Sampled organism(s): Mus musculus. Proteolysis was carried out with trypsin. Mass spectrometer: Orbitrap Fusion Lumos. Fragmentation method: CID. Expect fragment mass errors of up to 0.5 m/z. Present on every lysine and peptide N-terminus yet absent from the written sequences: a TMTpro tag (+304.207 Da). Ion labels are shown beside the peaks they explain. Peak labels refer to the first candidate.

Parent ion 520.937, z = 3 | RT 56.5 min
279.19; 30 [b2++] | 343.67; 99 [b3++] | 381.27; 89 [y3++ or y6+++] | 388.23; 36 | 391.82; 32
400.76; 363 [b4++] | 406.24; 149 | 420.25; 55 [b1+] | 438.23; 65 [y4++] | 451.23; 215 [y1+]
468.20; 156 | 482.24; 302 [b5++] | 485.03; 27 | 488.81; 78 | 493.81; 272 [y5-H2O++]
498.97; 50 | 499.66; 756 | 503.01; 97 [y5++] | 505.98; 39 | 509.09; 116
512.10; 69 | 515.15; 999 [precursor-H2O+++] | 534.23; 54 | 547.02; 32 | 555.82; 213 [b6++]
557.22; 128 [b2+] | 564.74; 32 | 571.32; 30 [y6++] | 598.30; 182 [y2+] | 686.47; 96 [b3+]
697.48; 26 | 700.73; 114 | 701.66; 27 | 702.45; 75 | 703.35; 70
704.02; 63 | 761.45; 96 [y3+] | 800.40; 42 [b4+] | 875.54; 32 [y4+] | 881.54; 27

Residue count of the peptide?
Residue count: 7.

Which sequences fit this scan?
DHENYM(+15.99)K, probability 0.99

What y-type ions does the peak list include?
y1, y2, y3, y4, y5 and y6.

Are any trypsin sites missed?
It has none.

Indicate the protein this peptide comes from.
Protein-L-isoaspartate O-methyltransferase domain-containing protein 1 (Pcmtd1, P59913), residues 172 to 178.